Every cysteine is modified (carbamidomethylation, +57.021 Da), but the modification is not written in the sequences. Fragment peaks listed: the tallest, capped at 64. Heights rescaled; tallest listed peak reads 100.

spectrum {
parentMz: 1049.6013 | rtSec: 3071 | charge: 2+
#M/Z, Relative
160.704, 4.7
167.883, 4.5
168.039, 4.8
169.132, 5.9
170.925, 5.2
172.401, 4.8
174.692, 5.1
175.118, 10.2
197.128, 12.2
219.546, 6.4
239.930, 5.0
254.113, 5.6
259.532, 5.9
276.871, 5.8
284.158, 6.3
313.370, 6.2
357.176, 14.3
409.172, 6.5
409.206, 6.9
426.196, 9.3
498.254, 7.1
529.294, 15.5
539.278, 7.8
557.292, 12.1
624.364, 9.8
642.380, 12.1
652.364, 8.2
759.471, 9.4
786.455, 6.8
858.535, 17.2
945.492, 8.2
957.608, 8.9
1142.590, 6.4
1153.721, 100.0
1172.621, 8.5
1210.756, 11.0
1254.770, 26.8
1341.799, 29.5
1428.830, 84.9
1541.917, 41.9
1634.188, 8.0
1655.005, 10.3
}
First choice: K[+42.0106]GESLLSSTPVVVLSTILGR - weak or [+42.0106]-KGESLLSSTPVVVLSTILGR - weak
Too few site-determining ions to place the modification firmly.
Protein match: Aconitase (Fjoh_1951, A5FII7)
Protein positions: 876-895
Observed mass: 2097.188 Da
Fragment ions, taking the likeliest candidate: 1153.721 (y11); 1428.830 (y14); 1541.917 (y15); 1341.799 (y13); 1254.770 (y12); 858.535 (y8); 529.294 (a5); 357.176 (b3); 197.128 (int PV); 557.292 (b5); 1655.005 (y16); 175.118 (y1); 759.471 (y7); 426.196 (b4-H2O); 957.608 (y9); 945.492 (b9); 652.364 (b6-H2O); 539.278 (b5-H2O); 169.132 (int PV-CO)

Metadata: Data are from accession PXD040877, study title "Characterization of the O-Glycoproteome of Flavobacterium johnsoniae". Species: Flavobacterium johnsoniae UW101. Experimental condition: strain: UW101; material: soluble fraction; extract: SDS-PAGE gel bands, trypsin digest. Proteins were cut into peptides with trypsin. Acquired on Orbitrap Fusion Lumos.